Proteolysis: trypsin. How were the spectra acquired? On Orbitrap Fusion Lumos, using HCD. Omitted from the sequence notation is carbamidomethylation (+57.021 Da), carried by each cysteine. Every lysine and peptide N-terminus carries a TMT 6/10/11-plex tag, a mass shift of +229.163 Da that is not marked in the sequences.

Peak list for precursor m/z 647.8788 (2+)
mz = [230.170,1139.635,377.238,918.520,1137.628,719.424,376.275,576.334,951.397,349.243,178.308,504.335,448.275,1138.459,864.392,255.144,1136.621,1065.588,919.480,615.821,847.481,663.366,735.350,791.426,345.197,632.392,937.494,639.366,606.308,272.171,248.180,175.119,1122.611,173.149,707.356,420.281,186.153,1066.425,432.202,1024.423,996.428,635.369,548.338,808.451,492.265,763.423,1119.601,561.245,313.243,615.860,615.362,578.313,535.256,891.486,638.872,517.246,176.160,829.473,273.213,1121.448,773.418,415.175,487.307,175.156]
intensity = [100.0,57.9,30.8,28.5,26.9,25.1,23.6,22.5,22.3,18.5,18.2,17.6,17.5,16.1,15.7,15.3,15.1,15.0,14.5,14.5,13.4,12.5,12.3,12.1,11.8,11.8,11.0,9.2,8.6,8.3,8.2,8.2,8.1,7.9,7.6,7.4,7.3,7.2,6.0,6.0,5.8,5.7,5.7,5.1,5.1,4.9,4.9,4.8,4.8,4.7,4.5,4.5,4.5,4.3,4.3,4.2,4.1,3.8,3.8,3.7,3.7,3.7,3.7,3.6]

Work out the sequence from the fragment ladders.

From precursor m/z 647.8788 and charge 2+, the neutral mass comes to 1293.743 Da.

y-ion series, C-terminus onward, starting at 19.018 (water plus a proton):
y1 376.275: +357.257 = K(+229.16)
y2 504.335: +128.060 = Q
y3 632.392: +128.057 = Q
y4 719.424: +87.032 = S
y5 847.481: +128.057 = Q
y6 918.520: +71.039 = A
Last y -> MH+ (whole peptide): 376.23 = F with the terminal +229.16

We read the b series from the N-terminus, starting from a proton (1.007):
b1 377.238: +376.231 = F with the terminal +229.16
b2 448.275: +71.037 = A
b3 576.334: +128.059 = Q
b4 663.366: +87.032 = S
b5 791.426: +128.060 = Q
b6 919.480: +128.054 = Q
Gap from the last b ion to MH+ - H2O: 357.26 = K(+229.16)

Sequence matched: FAQSQQK (theoretical mass 1293.745 Da).

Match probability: 99%
Interpreted peaks:
376.275: y1
504.335: y2
632.392: y3
719.424: y4
847.481: y5
918.520: y6
377.238: b1
448.275: b2
576.334: b3
663.366: b4
791.426: b5
919.480: b6
487.307: y2-NH3
615.362: y3-NH3
829.473: y5-H2O
773.418: b5-H2O
349.243: a1
420.281: a2
548.338: a3
635.369: a4
891.486: a6
638.872: p-H2O++
639.366: p-NH3++
230.170: tag ion